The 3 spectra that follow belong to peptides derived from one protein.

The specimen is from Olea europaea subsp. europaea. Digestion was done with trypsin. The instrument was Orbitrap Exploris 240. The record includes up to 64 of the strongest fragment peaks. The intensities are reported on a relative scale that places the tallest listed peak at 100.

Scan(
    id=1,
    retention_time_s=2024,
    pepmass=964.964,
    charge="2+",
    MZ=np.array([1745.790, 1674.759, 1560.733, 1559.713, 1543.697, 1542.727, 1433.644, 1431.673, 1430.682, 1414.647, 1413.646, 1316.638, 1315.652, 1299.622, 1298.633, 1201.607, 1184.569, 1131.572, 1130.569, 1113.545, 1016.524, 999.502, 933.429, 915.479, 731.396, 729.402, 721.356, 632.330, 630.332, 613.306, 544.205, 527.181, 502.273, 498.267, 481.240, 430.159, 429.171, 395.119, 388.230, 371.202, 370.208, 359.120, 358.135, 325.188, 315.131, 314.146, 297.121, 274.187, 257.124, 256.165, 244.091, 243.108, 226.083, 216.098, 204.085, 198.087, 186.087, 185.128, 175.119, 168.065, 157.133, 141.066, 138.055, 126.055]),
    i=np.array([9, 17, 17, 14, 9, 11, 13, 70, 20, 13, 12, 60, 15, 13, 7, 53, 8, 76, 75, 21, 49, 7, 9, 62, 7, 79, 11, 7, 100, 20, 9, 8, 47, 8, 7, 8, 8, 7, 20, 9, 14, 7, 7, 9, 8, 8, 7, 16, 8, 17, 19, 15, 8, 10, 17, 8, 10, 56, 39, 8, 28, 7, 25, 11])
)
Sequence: LAANQDN[Deamidated]ANTWVQNNVR
Reliability: highly likely
Fragment annotation: 157.133 a2, 175.119 y1, 185.128 b2, 186.087 int(AN), 198.087 int(NT-H2O), 216.098 int(NT), 243.108 int(NQ), 244.091 int(QD), 256.165 b3, 257.124 int(AAN), 274.187 y2, 314.146 int(ANQ), 358.135 int(NQD), 359.120 int(QDN[Deamidated]), 370.208 b4, 371.202 y3-NH3, 388.230 y3, 429.171 int(ANQD), 430.159 int(QDN[Deamidated]A), 481.240 b5-NH3, 498.267 b5, 502.273 y4, 630.332 y5, 729.402 y6, 915.479 y7, 999.502 y8-NH3, 1016.524 y8, 1113.545 y9-NH3, 1130.569 y9, 1131.572 y9 M+1, 1201.607 y10, 1298.633 y11-H2O, 1316.638 y11, 1413.646 y12-H2O, 1414.647 y12-NH3, 1431.673 y12, 1559.713 y13

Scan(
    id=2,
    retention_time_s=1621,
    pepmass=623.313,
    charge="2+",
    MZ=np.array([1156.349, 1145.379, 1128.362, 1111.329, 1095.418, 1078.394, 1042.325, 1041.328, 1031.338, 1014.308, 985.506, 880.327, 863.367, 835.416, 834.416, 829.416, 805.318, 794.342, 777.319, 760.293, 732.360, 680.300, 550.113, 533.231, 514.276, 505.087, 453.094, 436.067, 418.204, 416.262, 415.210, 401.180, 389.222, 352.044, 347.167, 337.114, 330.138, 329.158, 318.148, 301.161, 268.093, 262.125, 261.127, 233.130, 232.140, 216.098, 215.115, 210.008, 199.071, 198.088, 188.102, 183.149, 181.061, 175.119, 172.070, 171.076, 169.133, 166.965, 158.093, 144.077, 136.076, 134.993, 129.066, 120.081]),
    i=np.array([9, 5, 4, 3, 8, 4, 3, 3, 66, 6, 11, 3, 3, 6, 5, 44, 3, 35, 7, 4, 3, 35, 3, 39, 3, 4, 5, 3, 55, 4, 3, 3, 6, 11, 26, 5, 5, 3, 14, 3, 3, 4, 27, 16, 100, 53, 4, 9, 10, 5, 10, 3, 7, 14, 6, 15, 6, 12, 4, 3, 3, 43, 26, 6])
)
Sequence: M[Oxidation]LGVPNSDLQR
Reliability: almost certain
Fragment annotation: 158.093 y1-NH3, 175.119 y1, 233.130 a2, 261.127 b2, 318.148 b3, 415.210 y7 2+, 416.262 y3, 732.360 y6, 829.416 y7, 985.506 y9

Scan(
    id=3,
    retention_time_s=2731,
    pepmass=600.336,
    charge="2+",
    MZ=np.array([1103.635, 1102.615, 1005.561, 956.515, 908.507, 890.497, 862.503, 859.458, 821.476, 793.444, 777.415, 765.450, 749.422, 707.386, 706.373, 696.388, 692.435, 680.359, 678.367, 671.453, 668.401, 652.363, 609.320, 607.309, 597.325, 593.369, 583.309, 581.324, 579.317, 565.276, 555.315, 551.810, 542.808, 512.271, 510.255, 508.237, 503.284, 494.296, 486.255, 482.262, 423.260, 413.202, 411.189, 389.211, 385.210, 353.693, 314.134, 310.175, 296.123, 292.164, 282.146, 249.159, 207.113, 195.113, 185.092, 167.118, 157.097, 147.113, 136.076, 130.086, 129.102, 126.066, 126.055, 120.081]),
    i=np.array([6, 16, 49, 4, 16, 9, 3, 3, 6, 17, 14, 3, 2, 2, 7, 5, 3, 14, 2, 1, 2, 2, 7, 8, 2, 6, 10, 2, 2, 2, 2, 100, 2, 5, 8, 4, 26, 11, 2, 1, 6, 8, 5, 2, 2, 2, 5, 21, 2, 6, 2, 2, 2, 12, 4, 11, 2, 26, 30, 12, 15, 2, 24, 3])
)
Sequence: PPPSEVVALYK
Reliability: almost certain
Fragment annotation: 129.102 y1-H2O, 130.086 y1-NH3, 136.076 Y immonium, 147.113 y1, 157.097 int(PS-CO), 167.118 a2, 185.092 int(PS), 195.113 b2, 282.146 int(PPS), 292.164 b3, 296.123 int(PSE-H2O), 310.175 y2, 314.134 int(PSE), 411.189 int(PPSE), 413.202 int(PSEV), 423.260 y3, 494.296 y4, 503.284 y9 2+, 508.237 b5, 510.255 int(PPSEV), 512.271 int(PSEVV), 542.808 y10-H2O 2+, 551.810 y10 2+, 579.317 a6, 583.309 int(PSEVVA), 593.369 y5, 607.309 b6, 609.320 int(PPSEVV), 692.435 y6, 706.373 b7, 749.422 a8, 777.415 b8, 821.476 y7, 862.503 a9, 890.497 b9, 908.507 y8, 1005.561 y9, 1102.615 y10

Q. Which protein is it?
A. Glucan endo-1,3-beta-glucosidase, acidic-like (OLEA9_A066957, A0A8S0T8E1).

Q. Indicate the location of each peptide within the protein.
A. PPPSEVVALYK (42-52), MLGVPNSDLQR (80-90), LAANQDNANTWVQNNVR (91-107).

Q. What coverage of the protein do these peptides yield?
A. 39 of 343 residues covered (11%).